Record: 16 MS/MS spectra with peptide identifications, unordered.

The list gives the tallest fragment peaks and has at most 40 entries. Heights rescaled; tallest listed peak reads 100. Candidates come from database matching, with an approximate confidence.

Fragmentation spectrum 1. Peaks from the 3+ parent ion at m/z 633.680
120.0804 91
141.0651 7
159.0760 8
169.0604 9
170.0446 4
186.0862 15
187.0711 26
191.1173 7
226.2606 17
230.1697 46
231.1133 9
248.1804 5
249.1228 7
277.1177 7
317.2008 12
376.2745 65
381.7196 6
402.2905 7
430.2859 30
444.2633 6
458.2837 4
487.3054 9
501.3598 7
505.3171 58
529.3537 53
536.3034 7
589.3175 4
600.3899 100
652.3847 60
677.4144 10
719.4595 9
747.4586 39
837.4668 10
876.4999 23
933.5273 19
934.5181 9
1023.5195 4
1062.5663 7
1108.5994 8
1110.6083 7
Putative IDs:
1. (+229.16)-SLVAFEGEGQFEK(+229.16) (confidence 0.99)
PTMs: a TMT 6/10/11-plex tag on the N-terminus and a TMT 6/10/11-plex tag on K13; Bonds covered: 11 of 12; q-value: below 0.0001; Species: Homo sapiens
Annotated peaks:
120.0804 91 imm(F)
141.0651 7 unassigned
159.0760 8 EG-CO internal
169.0604 9 EG-H2O internal
170.0446 4 unassigned
186.0862 15 GQ internal
187.0711 26 EG internal
191.1173 7 unassigned
226.2606 17 unassigned
230.1697 46 tag ion
231.1133 9 unassigned
248.1804 5 unassigned
249.1228 7 FE-CO internal
277.1177 7 FE internal
317.2008 12 b1
376.2745 65 y1
381.7196 6 y4-H2O++
402.2905 7 a2
430.2859 30 b2
444.2633 6 unassigned
458.2837 4 unassigned
487.3054 9 y2-H2O
501.3598 7 a3
505.3171 58 y2
529.3537 53 b3
536.3034 7 unassigned
589.3175 4 unassigned
600.3899 100 b4
652.3847 60 y3
677.4144 10 unassigned
719.4595 9 a5
747.4586 39 b5
837.4668 10 y5
876.4999 23 b6
933.5273 19 b7
934.5181 9 unassigned
1023.5195 4 y7
1062.5663 7 b8
1108.5994 8 unassigned
1110.6083 7 unassigned

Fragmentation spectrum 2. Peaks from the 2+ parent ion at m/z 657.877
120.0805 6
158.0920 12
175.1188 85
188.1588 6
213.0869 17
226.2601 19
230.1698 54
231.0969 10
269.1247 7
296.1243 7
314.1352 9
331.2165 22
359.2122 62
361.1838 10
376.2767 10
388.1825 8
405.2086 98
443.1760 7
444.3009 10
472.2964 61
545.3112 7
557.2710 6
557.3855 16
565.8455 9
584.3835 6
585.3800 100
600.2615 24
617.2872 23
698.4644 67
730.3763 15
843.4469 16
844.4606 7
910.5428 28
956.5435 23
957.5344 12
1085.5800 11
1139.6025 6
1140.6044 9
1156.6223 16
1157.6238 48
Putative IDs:
1. (+229.16)-ELLLPDTER (confidence 0.99)
PTMs: a TMT 6/10/11-plex tag on the N-terminus; Bonds covered: 6 of 8; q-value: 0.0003; Species: Homo sapiens
Annotated peaks:
120.0805 6 unassigned
158.0920 12 y1-NH3
175.1188 85 y1
188.1588 6 unassigned
213.0869 17 PD internal
226.2601 19 unassigned
230.1698 54 tag ion
231.0969 10 TE internal
269.1247 7 unassigned
296.1243 7 PDT-H2O internal
314.1352 9 PDT internal
331.2165 22 a1
359.2122 62 b1
361.1838 10 unassigned
376.2767 10 unassigned
388.1825 8 y3-NH3
405.2086 98 y3
443.1760 7 PDTE internal
444.3009 10 a2
472.2964 61 b2
545.3112 7 unassigned
557.2710 6 unassigned
557.3855 16 a3
565.8455 9 unassigned
584.3835 6 unassigned
585.3800 100 b3
600.2615 24 y5-NH3
617.2872 23 y5
698.4644 67 b4
730.3763 15 y6
843.4469 16 unassigned
844.4606 7 unassigned
910.5428 28 b6
956.5435 23 y8
957.5344 12 unassigned
1085.5800 11 unassigned
1139.6025 6 unassigned
1140.6044 9 unassigned
1156.6223 16 unassigned
1157.6238 48 unassigned

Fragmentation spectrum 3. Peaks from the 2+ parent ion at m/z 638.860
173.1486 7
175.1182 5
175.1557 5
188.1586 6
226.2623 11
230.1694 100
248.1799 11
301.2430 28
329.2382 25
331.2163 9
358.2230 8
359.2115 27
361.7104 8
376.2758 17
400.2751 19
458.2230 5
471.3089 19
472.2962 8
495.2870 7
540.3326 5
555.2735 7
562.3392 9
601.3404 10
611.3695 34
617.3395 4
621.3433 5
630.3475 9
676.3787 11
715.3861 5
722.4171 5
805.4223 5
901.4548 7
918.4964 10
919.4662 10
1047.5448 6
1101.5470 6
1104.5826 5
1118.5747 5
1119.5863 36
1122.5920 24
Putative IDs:
1. (+229.16)-ELENGEK(+229.16) (confidence 0.98)
PTMs: a TMT 6/10/11-plex tag on the N-terminus and a TMT 6/10/11-plex tag on K7; Bonds covered: 5 of 6; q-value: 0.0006; Species: Homo sapiens
Annotated peaks:
173.1486 7 unassigned
175.1182 5 unassigned
175.1557 5 unassigned
188.1586 6 unassigned
226.2623 11 unassigned
230.1694 100 tag ion
248.1799 11 unassigned
301.2430 28 unassigned
329.2382 25 unassigned
331.2163 9 a1
358.2230 8 unassigned
359.2115 27 b1
361.7104 8 unassigned
376.2758 17 y1
400.2751 19 unassigned
458.2230 5 unassigned
471.3089 19 unassigned
472.2962 8 b2
495.2870 7 unassigned
540.3326 5 unassigned
555.2735 7 unassigned
562.3392 9 y3
601.3404 10 b3
611.3695 34 unassigned
617.3395 4 unassigned
621.3433 5 unassigned
630.3475 9 precursor-NH3++
676.3787 11 y4
715.3861 5 b4
722.4171 5 unassigned
805.4223 5 y5
901.4548 7 b6
918.4964 10 y6
919.4662 10 unassigned
1047.5448 6 unassigned
1101.5470 6 unassigned
1104.5826 5 unassigned
1118.5747 5 unassigned
1119.5863 36 unassigned
1122.5920 24 unassigned

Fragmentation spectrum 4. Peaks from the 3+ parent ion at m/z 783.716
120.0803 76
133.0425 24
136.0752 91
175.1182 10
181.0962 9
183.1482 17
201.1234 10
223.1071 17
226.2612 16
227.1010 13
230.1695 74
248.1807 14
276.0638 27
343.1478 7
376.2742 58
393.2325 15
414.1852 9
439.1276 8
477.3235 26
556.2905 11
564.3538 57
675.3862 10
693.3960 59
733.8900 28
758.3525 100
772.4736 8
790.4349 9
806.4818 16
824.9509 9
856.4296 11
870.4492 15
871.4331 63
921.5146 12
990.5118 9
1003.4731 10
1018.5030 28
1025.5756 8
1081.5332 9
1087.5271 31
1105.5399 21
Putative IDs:
1. (+229.16)-YYSDLFSYC(+57.02)DIESTK(+229.16) (confidence 0.99)
PTMs: a TMT 6/10/11-plex tag on the N-terminus, carbamidomethylation on C9 and a TMT 6/10/11-plex tag on K15; Bonds covered: 13 of 14; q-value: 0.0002; Species: Homo sapiens
Annotated peaks:
120.0803 76 imm(F)
133.0425 24 imm(C(cam))
136.0752 91 imm(Y)
175.1182 10 unassigned
181.0962 9 unassigned
183.1482 17 unassigned
201.1234 10 unassigned
223.1071 17 unassigned
226.2612 16 unassigned
227.1010 13 unassigned
230.1695 74 tag ion
248.1807 14 unassigned
276.0638 27 C(+57.02)D internal
343.1478 7 unassigned
376.2742 58 y1
393.2325 15 b1
414.1852 9 unassigned
439.1276 8 YC(+57.02)D internal
477.3235 26 y2
556.2905 11 b2
564.3538 57 y3
675.3862 10 y4-H2O
693.3960 59 y4
733.8900 28 unassigned
758.3525 100 b4
772.4736 8 unassigned
790.4349 9 unassigned
806.4818 16 y5
824.9509 9 unassigned
856.4296 11 unassigned
870.4492 15 unassigned
871.4331 63 b5
921.5146 12 y6
990.5118 9 a6
1003.4731 10 unassigned
1018.5030 28 b6
1025.5756 8 unassigned
1081.5332 9 y7
1087.5271 31 b7-H2O
1105.5399 21 b7

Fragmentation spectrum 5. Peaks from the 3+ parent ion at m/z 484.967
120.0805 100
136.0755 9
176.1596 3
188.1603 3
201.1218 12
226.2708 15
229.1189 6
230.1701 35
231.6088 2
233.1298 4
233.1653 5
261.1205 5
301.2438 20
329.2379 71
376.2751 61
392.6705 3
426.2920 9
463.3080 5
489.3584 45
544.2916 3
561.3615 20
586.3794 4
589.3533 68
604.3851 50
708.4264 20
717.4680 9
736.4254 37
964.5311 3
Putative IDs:
1. (+229.16)-VPYFIDLK(+229.16) (confidence 0.99)
PTMs: a TMT 6/10/11-plex tag on the N-terminus and a TMT 6/10/11-plex tag on K8; Bonds covered: 7 of 7; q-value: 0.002; Species: Homo sapiens
Annotated peaks:
120.0805 100 imm(F)
136.0755 9 imm(Y)
176.1596 3 unassigned
188.1603 3 unassigned
201.1218 12 ID-CO internal
226.2708 15 unassigned
229.1189 6 ID internal
230.1701 35 tag ion
231.6088 2 unassigned
233.1298 4 PY-CO internal
233.1653 5 unassigned
261.1205 5 PY internal
301.2438 20 a1
329.2379 71 b1
376.2751 61 y1
392.6705 3 unassigned
426.2920 9 b2
463.3080 5 unassigned
489.3584 45 y2
544.2916 3 unassigned
561.3615 20 a3
586.3794 4 y3-H2O
589.3533 68 b3
604.3851 50 y3
708.4264 20 a4
717.4680 9 y4
736.4254 37 b4
964.5311 3 b6

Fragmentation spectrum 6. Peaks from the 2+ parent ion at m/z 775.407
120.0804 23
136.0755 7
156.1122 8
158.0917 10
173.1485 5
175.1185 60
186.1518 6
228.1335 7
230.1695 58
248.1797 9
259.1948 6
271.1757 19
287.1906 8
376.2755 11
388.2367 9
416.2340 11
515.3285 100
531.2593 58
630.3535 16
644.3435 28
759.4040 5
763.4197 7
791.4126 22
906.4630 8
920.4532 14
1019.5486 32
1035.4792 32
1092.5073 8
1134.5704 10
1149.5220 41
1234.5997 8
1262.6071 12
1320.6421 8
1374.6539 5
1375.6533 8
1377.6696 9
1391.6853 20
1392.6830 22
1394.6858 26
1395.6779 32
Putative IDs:
1. (+229.16)-GEDLFEDGGIIR (confidence 0.99)
PTMs: a TMT 6/10/11-plex tag on the N-terminus; Bonds covered: 11 of 11; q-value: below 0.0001; Species: Homo sapiens
Annotated peaks:
120.0804 23 imm(F)
136.0755 7 unassigned
156.1122 8 unassigned
158.0917 10 y1-NH3
173.1485 5 unassigned
175.1185 60 y1
186.1518 6 unassigned
228.1335 7 GGI internal
230.1695 58 tag ion
248.1797 9 unassigned
259.1948 6 a1
271.1757 19 y2-NH3
287.1906 8 b1
376.2755 11 unassigned
388.2367 9 a2
416.2340 11 b2
515.3285 100 y5
531.2593 58 b3
630.3535 16 y6
644.3435 28 b4
759.4040 5 y7
763.4197 7 a5
791.4126 22 b5
906.4630 8 y8
920.4532 14 b6
1019.5486 32 y9
1035.4792 32 b7
1092.5073 8 b8
1134.5704 10 y10
1149.5220 41 b9
1234.5997 8 unassigned
1262.6071 12 b10
1320.6421 8 unassigned
1374.6539 5 unassigned
1375.6533 8 unassigned
1377.6696 9 unassigned
1391.6853 20 unassigned
1392.6830 22 unassigned
1394.6858 26 unassigned
1395.6779 32 unassigned

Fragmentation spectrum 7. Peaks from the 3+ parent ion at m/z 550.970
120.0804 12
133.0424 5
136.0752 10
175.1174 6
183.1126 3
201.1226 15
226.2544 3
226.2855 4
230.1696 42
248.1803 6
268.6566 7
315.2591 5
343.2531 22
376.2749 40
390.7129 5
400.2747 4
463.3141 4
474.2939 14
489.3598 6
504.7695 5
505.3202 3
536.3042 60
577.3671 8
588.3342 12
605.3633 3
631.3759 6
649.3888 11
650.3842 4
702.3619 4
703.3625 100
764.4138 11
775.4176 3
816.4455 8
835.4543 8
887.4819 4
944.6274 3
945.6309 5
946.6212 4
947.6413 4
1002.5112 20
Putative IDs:
1. (+229.16)-LMNDIADIC(+57.02)K(+229.16) (confidence 0.99)
PTMs: a TMT 6/10/11-plex tag on the N-terminus, carbamidomethylation on C9 and a TMT 6/10/11-plex tag on K10; Bonds covered: 9 of 9; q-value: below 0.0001; Species: Homo sapiens
Annotated peaks:
120.0804 12 unassigned
133.0424 5 imm(C(cam))
136.0752 10 unassigned
175.1174 6 unassigned
183.1126 3 unassigned
201.1226 15 unassigned
226.2544 3 unassigned
226.2855 4 unassigned
230.1696 42 tag ion
248.1803 6 unassigned
268.6566 7 y2++
315.2591 5 a1
343.2531 22 b1
376.2749 40 y1
390.7129 5 unassigned
400.2747 4 unassigned
463.3141 4 unassigned
474.2939 14 b2
489.3598 6 unassigned
504.7695 5 unassigned
505.3202 3 unassigned
536.3042 60 y2
577.3671 8 unassigned
588.3342 12 b3
605.3633 3 unassigned
631.3759 6 y3-H2O
649.3888 11 y3
650.3842 4 unassigned
702.3619 4 unassigned
703.3625 100 b4
764.4138 11 y4
775.4176 3 unassigned
816.4455 8 b5
835.4543 8 y5
887.4819 4 b6
944.6274 3 unassigned
945.6309 5 unassigned
946.6212 4 unassigned
947.6413 4 unassigned
1002.5112 20 b7

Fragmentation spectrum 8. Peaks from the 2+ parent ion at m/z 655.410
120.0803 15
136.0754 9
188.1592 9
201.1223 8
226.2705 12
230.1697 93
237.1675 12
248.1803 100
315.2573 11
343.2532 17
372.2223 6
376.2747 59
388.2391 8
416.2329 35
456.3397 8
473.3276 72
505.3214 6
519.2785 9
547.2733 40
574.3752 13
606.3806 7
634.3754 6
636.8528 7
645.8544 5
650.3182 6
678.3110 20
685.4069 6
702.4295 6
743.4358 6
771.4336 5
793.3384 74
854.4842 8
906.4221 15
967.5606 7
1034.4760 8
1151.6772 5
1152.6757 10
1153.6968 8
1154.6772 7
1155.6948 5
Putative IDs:
1. (+229.16)-LLTTFEK(+229.16) (confidence 0.99)
PTMs: a TMT 6/10/11-plex tag on the N-terminus and a TMT 6/10/11-plex tag on K7; Bonds covered: 4 of 6; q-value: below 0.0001; Species: Homo sapiens
Annotated peaks:
120.0803 15 imm(F)
136.0754 9 unassigned
188.1592 9 unassigned
201.1223 8 unassigned
226.2705 12 unassigned
230.1697 93 tag ion
237.1675 12 unassigned
248.1803 100 unassigned
315.2573 11 a1
343.2532 17 b1
372.2223 6 unassigned
376.2747 59 y1
388.2391 8 unassigned
416.2329 35 unassigned
456.3397 8 b2
473.3276 72 unassigned
505.3214 6 y2
519.2785 9 unassigned
547.2733 40 unassigned
574.3752 13 unassigned
606.3806 7 unassigned
634.3754 6 y3-H2O
636.8528 7 unassigned
645.8544 5 unassigned
650.3182 6 unassigned
678.3110 20 unassigned
685.4069 6 unassigned
702.4295 6 unassigned
743.4358 6 unassigned
771.4336 5 unassigned
793.3384 74 unassigned
854.4842 8 y5
906.4221 15 unassigned
967.5606 7 y6
1034.4760 8 unassigned
1151.6772 5 unassigned
1152.6757 10 unassigned
1153.6968 8 unassigned
1154.6772 7 unassigned
1155.6948 5 unassigned

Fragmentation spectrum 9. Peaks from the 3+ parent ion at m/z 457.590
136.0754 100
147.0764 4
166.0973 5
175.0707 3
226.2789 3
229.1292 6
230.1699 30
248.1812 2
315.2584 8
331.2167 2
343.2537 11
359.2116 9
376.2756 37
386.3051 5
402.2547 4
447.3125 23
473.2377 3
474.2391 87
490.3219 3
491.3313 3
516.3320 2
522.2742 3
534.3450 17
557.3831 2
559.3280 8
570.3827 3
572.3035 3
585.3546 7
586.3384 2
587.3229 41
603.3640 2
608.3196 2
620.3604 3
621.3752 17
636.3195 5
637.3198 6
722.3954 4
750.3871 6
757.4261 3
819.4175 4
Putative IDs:
1. (+229.16)-EDIYSSAK(+229.16) (confidence 0.99)
PTMs: a TMT 6/10/11-plex tag on the N-terminus and a TMT 6/10/11-plex tag on K8; Bonds covered: 7 of 7; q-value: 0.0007; Species: Homo sapiens
Annotated peaks:
136.0754 100 imm(Y)
147.0764 4 SS-CO internal
166.0973 5 unassigned
175.0707 3 SS internal
226.2789 3 unassigned
229.1292 6 unassigned
230.1699 30 tag ion
248.1812 2 unassigned
315.2584 8 unassigned
331.2167 2 a1
343.2537 11 unassigned
359.2116 9 b1
376.2756 37 y1
386.3051 5 unassigned
402.2547 4 unassigned
447.3125 23 y2
473.2377 3 unassigned
474.2391 87 b2
490.3219 3 unassigned
491.3313 3 unassigned
516.3320 2 y3-H2O
522.2742 3 unassigned
534.3450 17 y3
557.3831 2 unassigned
559.3280 8 a3
570.3827 3 unassigned
572.3035 3 unassigned
585.3546 7 unassigned
586.3384 2 unassigned
587.3229 41 b3
603.3640 2 y4-H2O
608.3196 2 unassigned
620.3604 3 unassigned
621.3752 17 y4
636.3195 5 unassigned
637.3198 6 unassigned
722.3954 4 a4
750.3871 6 b4
757.4261 3 unassigned
819.4175 4 unassigned

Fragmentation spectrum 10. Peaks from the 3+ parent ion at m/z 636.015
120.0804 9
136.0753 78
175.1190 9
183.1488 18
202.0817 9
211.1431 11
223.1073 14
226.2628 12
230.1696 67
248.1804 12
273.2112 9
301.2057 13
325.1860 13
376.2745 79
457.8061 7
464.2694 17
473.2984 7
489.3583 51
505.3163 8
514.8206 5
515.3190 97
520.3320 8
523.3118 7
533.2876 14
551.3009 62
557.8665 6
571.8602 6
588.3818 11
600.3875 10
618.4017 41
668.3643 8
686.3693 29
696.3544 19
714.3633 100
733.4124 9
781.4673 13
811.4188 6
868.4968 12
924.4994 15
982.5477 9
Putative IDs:
1. (+229.16)-AYSYPLNSYELK(+229.16) (confidence 0.99)
PTMs: a TMT 6/10/11-plex tag on the N-terminus and a TMT 6/10/11-plex tag on K12; Bonds covered: 11 of 11; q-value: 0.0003; Species: Homo sapiens
Annotated peaks:
120.0804 9 unassigned
136.0753 78 imm(Y)
175.1190 9 unassigned
183.1488 18 PL-CO internal
202.0817 9 NS internal
211.1431 11 PL internal
223.1073 14 unassigned
226.2628 12 unassigned
230.1696 67 tag ion
248.1804 12 unassigned
273.2112 9 a1
301.2057 13 b1
325.1860 13 PLN internal
376.2745 79 y1
457.8061 7 unassigned
464.2694 17 b2
473.2984 7 unassigned
489.3583 51 y2
505.3163 8 unassigned
514.8206 5 unassigned
515.3190 97 unassigned
520.3320 8 unassigned
523.3118 7 a3
533.2876 14 b3-H2O
551.3009 62 b3
557.8665 6 unassigned
571.8602 6 unassigned
588.3818 11 unassigned
600.3875 10 y3-H2O
618.4017 41 y3
668.3643 8 unassigned
686.3693 29 a4
696.3544 19 b4-H2O
714.3633 100 b4
733.4124 9 unassigned
781.4673 13 y4
811.4188 6 b5
868.4968 12 y5
924.4994 15 b6
982.5477 9 unassigned

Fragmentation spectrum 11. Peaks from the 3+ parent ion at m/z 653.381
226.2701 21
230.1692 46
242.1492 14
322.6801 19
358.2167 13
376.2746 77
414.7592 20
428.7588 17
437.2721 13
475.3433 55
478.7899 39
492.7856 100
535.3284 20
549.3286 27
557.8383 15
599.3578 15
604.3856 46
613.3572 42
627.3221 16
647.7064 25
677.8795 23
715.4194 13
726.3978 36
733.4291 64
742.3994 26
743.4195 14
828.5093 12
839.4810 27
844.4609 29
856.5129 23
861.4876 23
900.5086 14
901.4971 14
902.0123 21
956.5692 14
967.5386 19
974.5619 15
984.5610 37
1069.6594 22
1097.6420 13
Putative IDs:
1. (+229.16)-EREVLQLQEEVK(+229.16) (confidence 0.99)
PTMs: a TMT 6/10/11-plex tag on the N-terminus and a TMT 6/10/11-plex tag on K12; Bonds covered: 9 of 11; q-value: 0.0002; Species: Homo sapiens
Annotated peaks:
226.2701 21 unassigned
230.1692 46 tag ion
242.1492 14 LQ internal
322.6801 19 b3++
358.2167 13 y4-H2O++
376.2746 77 y1
414.7592 20 unassigned
428.7588 17 b5++
437.2721 13 unassigned
475.3433 55 y2
478.7899 39 y6-H2O++
492.7856 100 b6++
535.3284 20 unassigned
549.3286 27 b7++
557.8383 15 unassigned
599.3578 15 y8-H2O++
604.3856 46 y3
613.3572 42 b8++
627.3221 16 b3-NH3
647.7064 25 precursor-NH3+++
677.8795 23 b9++
715.4194 13 y4-H2O
726.3978 36 b4-NH3
733.4291 64 y4
742.3994 26 b10++
743.4195 14 b4
828.5093 12 a5
839.4810 27 b5-NH3
844.4609 29 y5-NH3
856.5129 23 b5
861.4876 23 y5
900.5086 14 unassigned
901.4971 14 unassigned
902.0123 21 unassigned
956.5692 14 y6-H2O
967.5386 19 b6-NH3
974.5619 15 y6
984.5610 37 b6
1069.6594 22 a7
1097.6420 13 b7

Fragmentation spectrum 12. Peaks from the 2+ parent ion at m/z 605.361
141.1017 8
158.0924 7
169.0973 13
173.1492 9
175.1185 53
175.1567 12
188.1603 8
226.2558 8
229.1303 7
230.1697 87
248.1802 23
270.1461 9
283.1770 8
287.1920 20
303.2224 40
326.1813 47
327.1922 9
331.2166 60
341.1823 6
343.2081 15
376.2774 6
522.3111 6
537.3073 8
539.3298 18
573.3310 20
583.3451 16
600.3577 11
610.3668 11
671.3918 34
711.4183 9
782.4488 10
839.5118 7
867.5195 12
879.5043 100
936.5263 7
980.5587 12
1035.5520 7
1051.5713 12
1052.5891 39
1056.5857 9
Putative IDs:
1. (+229.16)-TPATAPVPAR (confidence 0.99)
PTMs: a TMT 6/10/11-plex tag on the N-terminus; Bonds covered: 7 of 9; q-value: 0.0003; Species: Homo sapiens
Annotated peaks:
141.1017 8 PA-CO internal
158.0924 7 y1-NH3
169.0973 13 PA internal
173.1492 9 unassigned
175.1185 53 y1
175.1567 12 unassigned
188.1603 8 unassigned
226.2558 8 unassigned
229.1303 7 y2-NH3
230.1697 87 tag ion
248.1802 23 unassigned
270.1461 9 PAT internal
283.1770 8 unassigned
287.1920 20 unassigned
303.2224 40 a1
326.1813 47 y3-NH3
327.1922 9 unassigned
331.2166 60 b1
341.1823 6 PATA internal
343.2081 15 y3
376.2774 6 unassigned
522.3111 6 y5-NH3
537.3073 8 unassigned
539.3298 18 y5
573.3310 20 unassigned
583.3451 16 unassigned
600.3577 11 b4
610.3668 11 y6
671.3918 34 b5
711.4183 9 y7
782.4488 10 y8
839.5118 7 unassigned
867.5195 12 b7
879.5043 100 y9
936.5263 7 unassigned
980.5587 12 unassigned
1035.5520 7 unassigned
1051.5713 12 unassigned
1052.5891 39 unassigned
1056.5857 9 unassigned

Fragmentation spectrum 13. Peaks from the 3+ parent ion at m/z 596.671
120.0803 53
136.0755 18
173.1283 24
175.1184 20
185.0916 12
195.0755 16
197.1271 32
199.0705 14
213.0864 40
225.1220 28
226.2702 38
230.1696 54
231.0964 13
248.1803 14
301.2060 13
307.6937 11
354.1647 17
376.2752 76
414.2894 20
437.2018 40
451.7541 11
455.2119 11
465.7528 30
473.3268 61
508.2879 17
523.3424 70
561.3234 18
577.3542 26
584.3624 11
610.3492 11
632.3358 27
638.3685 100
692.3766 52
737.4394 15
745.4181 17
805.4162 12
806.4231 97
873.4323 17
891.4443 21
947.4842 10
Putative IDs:
1. (+229.16)-RVEMANLLNLTER (confidence 0.90)
PTMs: a TMT 6/10/11-plex tag on the N-terminus; Bonds covered: 5 of 12; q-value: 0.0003
Annotated peaks:
120.0803 53 unassigned
136.0755 18 unassigned
173.1283 24 unassigned
175.1184 20 y1
185.0916 12 unassigned
195.0755 16 unassigned
197.1271 32 unassigned
199.0705 14 unassigned
213.0864 40 unassigned
225.1220 28 unassigned
226.2702 38 unassigned
230.1696 54 tag ion
231.0964 13 unassigned
248.1803 14 unassigned
301.2060 13 unassigned
307.6937 11 b3++
354.1647 17 unassigned
376.2752 76 unassigned
414.2894 20 unassigned
437.2018 40 unassigned
451.7541 11 unassigned
455.2119 11 unassigned
465.7528 30 b6++
473.3268 61 unassigned
508.2879 17 unassigned
523.3424 70 unassigned
561.3234 18 unassigned
577.3542 26 unassigned
584.3624 11 unassigned
610.3492 11 unassigned
632.3358 27 y5
638.3685 100 unassigned
692.3766 52 unassigned
737.4394 15 unassigned
745.4181 17 b4
805.4162 12 unassigned
806.4231 97 unassigned
873.4323 17 unassigned
891.4443 21 unassigned
947.4842 10 unassigned

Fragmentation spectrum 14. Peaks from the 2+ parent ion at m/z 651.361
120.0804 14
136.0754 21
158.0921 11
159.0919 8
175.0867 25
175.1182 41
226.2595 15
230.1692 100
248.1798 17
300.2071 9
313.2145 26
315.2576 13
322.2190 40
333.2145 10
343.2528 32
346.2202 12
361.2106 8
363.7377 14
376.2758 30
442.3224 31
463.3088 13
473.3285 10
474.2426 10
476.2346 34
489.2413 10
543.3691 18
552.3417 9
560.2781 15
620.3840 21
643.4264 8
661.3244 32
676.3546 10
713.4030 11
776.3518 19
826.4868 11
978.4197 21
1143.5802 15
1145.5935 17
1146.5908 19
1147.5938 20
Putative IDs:
1. (+229.16)-MDLSYSK(+229.16) (confidence 0.99)
PTMs: a TMT 6/10/11-plex tag on the N-terminus and a TMT 6/10/11-plex tag on K7; Bonds covered: 6 of 6; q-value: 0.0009; Species: Homo sapiens
Annotated peaks:
120.0804 14 unassigned
136.0754 21 imm(Y)
158.0921 11 unassigned
159.0919 8 unassigned
175.0867 25 unassigned
175.1182 41 unassigned
226.2595 15 unassigned
230.1692 100 tag ion
248.1798 17 unassigned
300.2071 9 unassigned
313.2145 26 unassigned
315.2576 13 unassigned
322.2190 40 unassigned
333.2145 10 a1
343.2528 32 unassigned
346.2202 12 unassigned
361.2106 8 b1
363.7377 14 unassigned
376.2758 30 y1
442.3224 31 unassigned
463.3088 13 y2
473.3285 10 unassigned
474.2426 10 unassigned
476.2346 34 b2
489.2413 10 unassigned
543.3691 18 unassigned
552.3417 9 unassigned
560.2781 15 unassigned
620.3840 21 unassigned
643.4264 8 unassigned
661.3244 32 unassigned
676.3546 10 b4
713.4030 11 y4
776.3518 19 unassigned
826.4868 11 y5
978.4197 21 unassigned
1143.5802 15 unassigned
1145.5935 17 unassigned
1146.5908 19 unassigned
1147.5938 20 unassigned

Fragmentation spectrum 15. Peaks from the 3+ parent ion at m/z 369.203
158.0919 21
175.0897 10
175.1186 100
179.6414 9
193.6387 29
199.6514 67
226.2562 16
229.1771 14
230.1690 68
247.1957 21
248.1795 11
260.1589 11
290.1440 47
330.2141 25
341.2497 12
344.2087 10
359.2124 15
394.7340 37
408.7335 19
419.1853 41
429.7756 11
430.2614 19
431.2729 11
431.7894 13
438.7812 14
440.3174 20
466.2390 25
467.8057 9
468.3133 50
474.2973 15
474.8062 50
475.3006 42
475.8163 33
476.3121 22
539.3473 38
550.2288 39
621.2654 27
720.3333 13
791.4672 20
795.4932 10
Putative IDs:
1. (+229.16)-RVAMEDR (confidence 0.99)
PTMs: a TMT 6/10/11-plex tag on the N-terminus; Bonds covered: 6 of 6; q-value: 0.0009; Species: Homo sapiens
Annotated peaks:
158.0919 21 y1-NH3
175.0897 10 unassigned
175.1186 100 y1
179.6414 9 unassigned
193.6387 29 b1++
199.6514 67 unassigned
226.2562 16 unassigned
229.1771 14 unassigned
230.1690 68 tag ion
247.1957 21 unassigned
248.1795 11 unassigned
260.1589 11 unassigned
290.1440 47 y2
330.2141 25 unassigned
341.2497 12 unassigned
344.2087 10 b4++
359.2124 15 unassigned
394.7340 37 unassigned
408.7335 19 b5++
419.1853 41 y3
429.7756 11 unassigned
430.2614 19 unassigned
431.2729 11 unassigned
431.7894 13 unassigned
438.7812 14 unassigned
440.3174 20 unassigned
466.2390 25 b6++
467.8057 9 unassigned
468.3133 50 b2-NH3
474.2973 15 unassigned
474.8062 50 unassigned
475.3006 42 unassigned
475.8163 33 unassigned
476.3121 22 unassigned
539.3473 38 b3-NH3
550.2288 39 y4
621.2654 27 y5
720.3333 13 y6
791.4672 20 unassigned
795.4932 10 unassigned

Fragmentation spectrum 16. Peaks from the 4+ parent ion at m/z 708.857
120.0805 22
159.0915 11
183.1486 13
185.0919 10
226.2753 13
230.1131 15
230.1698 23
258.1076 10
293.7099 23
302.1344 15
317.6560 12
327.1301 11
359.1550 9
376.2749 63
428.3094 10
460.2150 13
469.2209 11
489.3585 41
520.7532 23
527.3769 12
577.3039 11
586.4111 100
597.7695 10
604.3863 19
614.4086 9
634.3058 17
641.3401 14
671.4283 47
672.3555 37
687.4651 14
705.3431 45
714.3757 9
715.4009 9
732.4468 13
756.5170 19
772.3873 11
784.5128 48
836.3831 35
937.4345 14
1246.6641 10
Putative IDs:
1. (+229.16)-M(+15.99)QEAMTQEVSDVFSDTTTPIK(+229.16) (confidence 0.90)
PTMs: a TMT 6/10/11-plex tag on the N-terminus, oxidation on M1 and a TMT 6/10/11-plex tag on K21; Bonds covered: 8 of 20; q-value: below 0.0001; Species: Homo sapiens
Annotated peaks:
120.0805 22 imm(F)
159.0915 11 unassigned
183.1486 13 unassigned
185.0919 10 unassigned
226.2753 13 unassigned
230.1131 15 TQ internal
230.1698 23 tag ion
258.1076 10 QE internal
293.7099 23 y3++
302.1344 15 VSD internal
317.6560 12 unassigned
327.1301 11 unassigned
359.1550 9 TQE internal
376.2749 63 y1
428.3094 10 unassigned
460.2150 13 unassigned
469.2209 11 unassigned
489.3585 41 y2
520.7532 23 unassigned
527.3769 12 unassigned
577.3039 11 unassigned
586.4111 100 y3
597.7695 10 unassigned
604.3863 19 unassigned
614.4086 9 unassigned
634.3058 17 b3
641.3401 14 b4-CH4SO
671.4283 47 unassigned
672.3555 37 unassigned
687.4651 14 y4
705.3431 45 b4
714.3757 9 unassigned
715.4009 9 unassigned
732.4468 13 unassigned
756.5170 19 unassigned
772.3873 11 b5-CH4SO
784.5128 48 unassigned
836.3831 35 b5
937.4345 14 b6
1246.6641 10 unassigned

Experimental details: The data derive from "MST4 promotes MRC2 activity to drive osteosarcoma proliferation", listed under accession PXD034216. The sample under study is from Homo sapiens. Experimental condition: strain: SaOS-2; material: osteosarcoma cells; tmt mix: MST4 overexpression and empty vector control, three replicates each. Proteins were digested with trypsin. Recorded with HCD fragmentation (instrument: Orbitrap Fusion).